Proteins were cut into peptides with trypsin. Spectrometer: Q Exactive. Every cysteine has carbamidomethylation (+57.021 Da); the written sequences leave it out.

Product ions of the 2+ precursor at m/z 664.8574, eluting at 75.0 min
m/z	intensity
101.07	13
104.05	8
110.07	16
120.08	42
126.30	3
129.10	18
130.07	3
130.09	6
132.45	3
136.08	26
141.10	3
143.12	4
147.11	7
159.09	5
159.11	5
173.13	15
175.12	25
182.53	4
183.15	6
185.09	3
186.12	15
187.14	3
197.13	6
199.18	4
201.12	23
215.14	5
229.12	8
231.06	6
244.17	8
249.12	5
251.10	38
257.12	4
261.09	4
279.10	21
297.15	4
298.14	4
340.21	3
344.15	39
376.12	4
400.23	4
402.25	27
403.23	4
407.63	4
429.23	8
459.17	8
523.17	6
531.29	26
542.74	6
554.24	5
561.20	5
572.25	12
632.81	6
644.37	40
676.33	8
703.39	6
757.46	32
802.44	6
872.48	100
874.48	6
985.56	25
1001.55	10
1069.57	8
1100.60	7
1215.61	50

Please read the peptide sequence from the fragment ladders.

The precursor's neutral mass is 1327.700 Da, given m/z 664.8574 and charge 2+.

y ions in order from the C-terminus, measured from water plus a proton (19.018):
y1 175.12: +156.10 = R
y(n) 402.25: +227.13 = a mass that would fit A + R, or L/I + N, or Q + V
y(n) 531.29: +129.04 = E
y(n) 644.37: +113.08 = L/I
y(n) 757.46: +113.09 = L/I
y(n) 872.48: +115.02 = D
y(n) 985.56: +113.08 = L/I
y(n) 1100.60: +115.04 = D
y(n) 1215.61: +115.01 = perhaps D
Subtracting the last y ion from MH+: 113.10 = L/I

b ions, from the N-terminus, starting at a proton (1.007):
b2 229.12: +228.11 = a mass that would fit D + L/I, or E + V, or M + P
b3 344.15: +115.03 = D
b5 572.25: +228.10 = a mass that would fit D + L/I, or E + V, or M + P, or N + N

These steps get as far as L<115.01>DLDLLE<227.13>R, leaving the gaps open. L stands for leucine or isoleucine, which have the same mass.

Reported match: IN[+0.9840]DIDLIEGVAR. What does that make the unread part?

- N[+0.9840]: calculated 115.027, observed 115.01
- GVA: calculated 227.127, observed 227.13
Its calculated mass is 1327.698 Da, and the precursor gives 1327.700.

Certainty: 99%
Peak annotations:
175.12	y1
402.25	y4
531.29	y5
644.37	y6
757.46	y7
872.48	y8
985.56	y9
1100.60	y10
1215.61	y11
229.12	b2
344.15	b3
572.25	b5
554.24	b5-H2O
201.12	a2
231.06	N[+0.9840]D internal
459.17	N[+0.9840]DID internal